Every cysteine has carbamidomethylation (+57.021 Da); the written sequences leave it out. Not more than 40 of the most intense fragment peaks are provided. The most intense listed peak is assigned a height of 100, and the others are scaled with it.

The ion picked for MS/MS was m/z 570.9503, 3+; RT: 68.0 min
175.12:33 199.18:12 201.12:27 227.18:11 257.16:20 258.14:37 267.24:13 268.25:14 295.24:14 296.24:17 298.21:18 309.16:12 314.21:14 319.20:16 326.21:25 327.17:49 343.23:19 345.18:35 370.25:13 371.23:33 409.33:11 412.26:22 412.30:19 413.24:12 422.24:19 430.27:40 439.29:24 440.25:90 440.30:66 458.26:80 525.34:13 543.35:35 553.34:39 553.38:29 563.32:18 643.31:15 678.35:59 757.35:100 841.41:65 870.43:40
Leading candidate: DIREENIYDMLATK (prob. 90%)
Calculated monoisotopic mass: 1709.8294 Da; Bond coverage: 6 of 13; Protein's organism: Saccharomyces cerevisiae; Measured neutral mass: 1709.829 Da
Ion assignments: 201.12 is a2, 319.20 is y3, 563.32 is y5, 643.31 is b5, 678.35 is y6, 757.35 is b6, 841.41 is y7, 870.43 is b7

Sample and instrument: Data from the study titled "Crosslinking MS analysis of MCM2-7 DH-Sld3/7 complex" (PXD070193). Species: Saccharomyces cerevisiae. Conditions of this sample: run type: fraction series; material: purified MCM2-7 double hexamer-Sld3/Sld7 protein complex; treatment: BS3 crosslinking; dose: 5 mM BS3; extract: tryptic peptides, size exclusion enriched crosslinked peptides; fraction: SEC fraction 10. Enzyme used for proteolysis: trypsin. The spectra were recorded on Orbitrap Fusion Lumos.